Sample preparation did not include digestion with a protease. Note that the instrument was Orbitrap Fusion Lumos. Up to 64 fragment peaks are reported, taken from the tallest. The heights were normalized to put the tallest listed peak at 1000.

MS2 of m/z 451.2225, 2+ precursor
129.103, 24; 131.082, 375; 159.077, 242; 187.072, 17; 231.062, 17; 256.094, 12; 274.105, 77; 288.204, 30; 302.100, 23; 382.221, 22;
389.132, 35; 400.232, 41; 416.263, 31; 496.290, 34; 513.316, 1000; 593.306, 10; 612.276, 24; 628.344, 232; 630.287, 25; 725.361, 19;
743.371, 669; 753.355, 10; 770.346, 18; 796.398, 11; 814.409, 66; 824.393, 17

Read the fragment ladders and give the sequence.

Neutral mass 900.430 Da (precursor m/z 451.2225, 2+).

y series, reading in from the C-terminus, initial value water plus a proton (19.018):
y2 288.204: +269.186 = tentatively L/I + R, order unknown
y3 416.263: +128.059 = Q
y4 513.316: +97.053 = P
y5 628.344: +115.028 = D
y6 743.371: +115.027 = D
y7 814.409: +71.038 = A
The last y ion falls 87.03 short of MH+, which corresponds to S

b ions, from the N-terminus, starting at a proton (1.007):
b2 159.077: +158.070 = tentatively A + S, or G + T, order unknown
b3 274.105: +115.028 = D
b4 389.132: +115.027 = D
b 770.346: +381.214 = an unread stretch
From: last b ion; to: whole peptide (MH+ - H2O); difference: 113.08 = L/I

Between the cleavages of b 770.346 and y 288.204, by the precursor mass: 156.10 = R

The peptide comes out as SADDPQRL, calculated mass 900.430 Da. Note that the steps do not separate L from I.

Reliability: 99%
Fragment assignments: y2 (288.204), y3 (416.263), y4 (513.316), y5 (628.344), y6 (743.371), y7 (814.409), b2 (159.077), b3 (274.105), b4 (389.132), b7 (770.346), y4-NH3 (496.290), y6-H2O (725.361), y7-H2O (796.398), b3-H2O (256.094), a2 (131.082), int(AD) (187.072), int(DD) (231.062), int(ADD) (302.100), int(PQR) (382.221)